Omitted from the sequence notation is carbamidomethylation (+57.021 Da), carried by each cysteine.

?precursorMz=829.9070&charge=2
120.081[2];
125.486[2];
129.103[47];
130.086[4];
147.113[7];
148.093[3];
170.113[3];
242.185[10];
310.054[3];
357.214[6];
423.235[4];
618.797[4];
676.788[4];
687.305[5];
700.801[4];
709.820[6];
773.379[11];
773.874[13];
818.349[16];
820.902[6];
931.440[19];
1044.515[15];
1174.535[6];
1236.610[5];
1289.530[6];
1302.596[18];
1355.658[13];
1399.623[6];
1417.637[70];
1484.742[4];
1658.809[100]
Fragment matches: none
Best hit: unknown

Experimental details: The study's record names Spodoptera frugiperda and Trichoplusia ni. Proteogenomic resource study building genome assemblies and gene predictions for the insect cell lines Sf21 (Spodoptera frugiperda) and High Five (Trichoplusia ni). Deep proteomes of each cell line were acquired to validate predicted genes; there is no experimental treatment. Sample conditions: strain: High Five; material: cells; extract: tryptic peptides, high pH reversed-phase prefractionated; method: MaxQuant Andromeda peak list, HCD FTMS. Peptides were generated by digestion with trypsin. Processing: isotope clusters collapsed and converted to charge 1; other peaks left as measured.